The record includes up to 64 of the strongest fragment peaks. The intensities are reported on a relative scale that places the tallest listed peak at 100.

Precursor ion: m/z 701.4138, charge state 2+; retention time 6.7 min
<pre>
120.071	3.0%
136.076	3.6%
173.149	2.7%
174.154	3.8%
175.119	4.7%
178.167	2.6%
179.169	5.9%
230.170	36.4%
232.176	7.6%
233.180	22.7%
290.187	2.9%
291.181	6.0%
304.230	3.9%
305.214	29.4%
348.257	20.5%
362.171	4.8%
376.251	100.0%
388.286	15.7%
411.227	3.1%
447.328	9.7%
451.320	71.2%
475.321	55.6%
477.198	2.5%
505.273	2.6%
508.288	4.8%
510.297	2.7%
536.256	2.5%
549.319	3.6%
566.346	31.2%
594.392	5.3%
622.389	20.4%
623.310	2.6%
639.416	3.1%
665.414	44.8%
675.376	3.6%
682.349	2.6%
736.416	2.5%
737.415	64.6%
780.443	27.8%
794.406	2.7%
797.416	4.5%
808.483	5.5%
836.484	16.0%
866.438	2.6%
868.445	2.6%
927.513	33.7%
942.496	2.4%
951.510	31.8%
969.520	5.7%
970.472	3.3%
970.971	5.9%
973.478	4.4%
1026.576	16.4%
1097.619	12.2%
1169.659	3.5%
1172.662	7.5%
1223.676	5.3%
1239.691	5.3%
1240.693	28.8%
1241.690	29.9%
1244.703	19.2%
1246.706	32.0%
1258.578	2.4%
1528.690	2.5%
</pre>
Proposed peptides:
1. (tmtpro)-AVFDVDK(tmtpro)	99%
Modifications: a TMTpro tag on the N-terminus and a TMTpro tag on K7
Molecular formula: C52[13C]14H106N10[15N]4O18
Calculated mass: 1400.8161 Da
Mass error: -2.1 ppm
Intensity explained: 64%
Bond coverage: 6 of 6
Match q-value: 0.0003
Protein match: Succinyl-CoA:3-ketoacid coenzyme A transferase 1, mitochondrial (OXCT1, P55809)
Taxon: Homo sapiens
Measured neutral mass: 1400.813 Da
Stretches of unproven order: none
Fragment ions: 451.320 y1+; 566.346 y2+; 665.414 y3+; 780.443 y4+; 927.513 y5+; 1026.576 y6+; 376.251 b1+; 475.321 b2+; 622.389 b3+; 737.415 b4+; 836.484 b5+; 951.510 b6+; 549.319 y2-NH3+; 348.257 a1+; 447.328 a2+; 594.392 a3+; 808.483 a5+; 362.171 int VFD; 477.198 int FDVD; 305.214 whole tag

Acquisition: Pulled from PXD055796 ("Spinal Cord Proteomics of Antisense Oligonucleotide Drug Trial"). Species sampled: Homo sapiens. Conditions of this sample: run type: fraction series; material: spinal cord tissue; extract: high-pH reversed-phase peptide fraction; fraction: 87. The protease used was trypsin. Instrument: Orbitrap Astral (fragmentation by HCD).